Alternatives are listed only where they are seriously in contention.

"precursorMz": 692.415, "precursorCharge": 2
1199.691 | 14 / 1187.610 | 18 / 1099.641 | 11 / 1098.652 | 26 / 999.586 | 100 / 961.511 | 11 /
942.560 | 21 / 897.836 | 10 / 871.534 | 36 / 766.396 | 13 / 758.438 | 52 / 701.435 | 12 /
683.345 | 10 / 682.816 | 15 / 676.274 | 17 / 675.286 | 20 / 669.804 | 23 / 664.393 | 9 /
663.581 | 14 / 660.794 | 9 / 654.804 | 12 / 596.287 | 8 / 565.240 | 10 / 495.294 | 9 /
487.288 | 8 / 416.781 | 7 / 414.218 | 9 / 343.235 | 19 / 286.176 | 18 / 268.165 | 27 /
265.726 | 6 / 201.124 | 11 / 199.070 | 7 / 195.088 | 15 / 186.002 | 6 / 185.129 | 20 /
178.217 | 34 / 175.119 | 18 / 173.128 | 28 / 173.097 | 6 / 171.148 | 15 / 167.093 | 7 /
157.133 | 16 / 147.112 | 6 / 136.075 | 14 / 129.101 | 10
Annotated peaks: y1-H2O+ 129.101; y1+ 147.112; a2+ 157.133; internal-TV-CO 173.128; b2+ 185.129; internal-TV 201.124; b3-H2O+ 268.165; b3+ 286.176; y3+ 343.235; y5+ 487.288; b6-H2O+ 495.294; y8+ 758.438; y9+ 871.534; y10+ 942.560; y11+ 999.586; y12+ 1098.652; y13+ 1199.691
Possible identities:
- LATVGALGTLGSPVK - almost certain, 99%
Chemical formula: C62H110N16O19
Calculated monoisotopic mass: 1382.8133 Da
Matched intensity: 53%
Bond coverage: 9 of 14
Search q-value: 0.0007
Stretches of unproven order: L1-A2, G8-L10, G11-S12, P13-V14

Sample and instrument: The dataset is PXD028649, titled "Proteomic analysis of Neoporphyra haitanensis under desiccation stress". Sample from Pyropia haitanensis. Experimental condition: material: thalli; treatment: desiccation to 5% relative water content. The proteins underwent trypsin digestion. MS instrument: Orbitrap Fusion Lumos | fragmentation: HCD.